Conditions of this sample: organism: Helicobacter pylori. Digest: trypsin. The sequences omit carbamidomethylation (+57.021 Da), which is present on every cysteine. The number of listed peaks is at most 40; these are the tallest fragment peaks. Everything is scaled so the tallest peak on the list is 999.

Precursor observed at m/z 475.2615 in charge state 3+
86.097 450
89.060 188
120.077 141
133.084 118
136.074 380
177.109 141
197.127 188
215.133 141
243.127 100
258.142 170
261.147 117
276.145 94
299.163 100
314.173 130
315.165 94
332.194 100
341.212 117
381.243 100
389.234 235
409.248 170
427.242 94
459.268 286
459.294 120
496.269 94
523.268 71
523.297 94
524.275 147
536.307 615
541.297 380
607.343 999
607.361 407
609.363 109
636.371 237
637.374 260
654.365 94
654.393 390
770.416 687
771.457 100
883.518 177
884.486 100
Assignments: {"389.23": "y(3)", "536.31": "y(4)", "607.34": "y(5)", "770.42": "y(6)", "314.17": "b(3)", "541.30": "b(5)", "654.39": "b(6)", "258.14": "y(2)-H2O", "409.25": "b(4)-H2O", "523.30": "b(5)-H2O", "524.28": "b(5)-NH3", "636.37": "b(6)-H2O", "332.19": "int AFL", "86.10": "immonium L/I", "136.07": "immonium Y"}
Candidate: ELALNLYAFLEK (prob. 99%)
Chemical formula: C68H106N14O19
Calculated mass: 1422.7759 Da
Mass error: -9.3 ppm
Matched intensity: 59%
Cleavages seen: 6 of 11
Neutral mass: 1422.763 Da